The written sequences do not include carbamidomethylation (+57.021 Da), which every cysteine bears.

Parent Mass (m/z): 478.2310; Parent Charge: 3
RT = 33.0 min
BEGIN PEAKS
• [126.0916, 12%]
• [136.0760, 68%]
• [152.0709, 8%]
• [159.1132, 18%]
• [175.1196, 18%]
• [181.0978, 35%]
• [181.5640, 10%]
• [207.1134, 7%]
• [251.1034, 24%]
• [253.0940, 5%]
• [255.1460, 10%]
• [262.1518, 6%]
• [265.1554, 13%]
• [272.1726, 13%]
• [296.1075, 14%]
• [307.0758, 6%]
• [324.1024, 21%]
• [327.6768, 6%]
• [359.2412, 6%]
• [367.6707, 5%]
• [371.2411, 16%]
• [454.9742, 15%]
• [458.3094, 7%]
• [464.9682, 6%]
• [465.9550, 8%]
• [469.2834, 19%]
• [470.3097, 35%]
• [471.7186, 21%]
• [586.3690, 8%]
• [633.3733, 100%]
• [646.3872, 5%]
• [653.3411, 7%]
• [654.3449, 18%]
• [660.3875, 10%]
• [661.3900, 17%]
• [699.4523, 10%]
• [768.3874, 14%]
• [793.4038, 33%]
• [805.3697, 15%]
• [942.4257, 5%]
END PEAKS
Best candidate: DYLVHDEGEISR
Confidence in the match: good, 90%
Other contenders: -
Modifications: none | Chemical formula: C61H93N17O23 | Monoisotopic mass: 1431.6630 Da | Share of listed intensity explained: 23% | Cleavages seen: 4 of 11 | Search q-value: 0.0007 | Organism: Saccharomyces cerevisiae | Neutral mass: 1431.671 Da | Order taken from the database: D1-V4, D6-I10
Peak labels: immonium Y = 136.08; y1 = 175.12; a2 = 251.10; y2 = 262.15; y8++ = 471.72; y7 = 805.37; y8 = 942.43
Looks chimeric with: YCYVVPR/2 at m/z 478.74, with y2 = 272.17; b2 = 324.10; y3 = 371.24; y4 = 470.31; y5 = 633.37; y6 = 793.40

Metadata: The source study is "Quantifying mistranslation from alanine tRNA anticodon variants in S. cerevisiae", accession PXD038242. Material from Saccharomyces cerevisiae was analysed. Experimental condition: material: cells; medium: medium lacking leucine and uracil. The proteins underwent trypsin digestion. The fragmentation method was HCD, and the measurements were made on Orbitrap Eclipse.